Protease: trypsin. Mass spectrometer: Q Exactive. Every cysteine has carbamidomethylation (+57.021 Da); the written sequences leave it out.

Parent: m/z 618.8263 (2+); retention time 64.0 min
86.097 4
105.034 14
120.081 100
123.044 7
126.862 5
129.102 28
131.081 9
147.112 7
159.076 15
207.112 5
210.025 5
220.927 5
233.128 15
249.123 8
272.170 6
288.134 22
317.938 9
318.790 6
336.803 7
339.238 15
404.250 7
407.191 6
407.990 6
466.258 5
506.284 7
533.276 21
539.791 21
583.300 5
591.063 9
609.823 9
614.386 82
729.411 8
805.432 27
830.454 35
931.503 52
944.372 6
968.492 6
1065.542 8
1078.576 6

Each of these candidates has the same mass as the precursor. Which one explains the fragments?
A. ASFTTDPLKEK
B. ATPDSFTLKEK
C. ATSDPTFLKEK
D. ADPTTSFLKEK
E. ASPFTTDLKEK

A = ASFTTDPLKEK. Per candidate, the matched b and y ions number 12 for A, 3 for B, 3 for C, 3 for D and 6 for E.

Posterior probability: 99%
Peak identities: 86.097 immonium L/I; 120.081 immonium F; 129.102 y1-H2O; 131.081 a2; 147.112 y1; 159.076 b2; 249.123 int FT; 288.134 b3-H2O; 339.238 int PLK; 404.250 y3; 407.191 b4; 466.258 y8^2; 539.791 y9^2; 583.300 y10^2; 609.823 parent-H2O^2; 614.386 y5; 729.411 y6; 830.454 y7; 931.503 y8; 1078.576 y9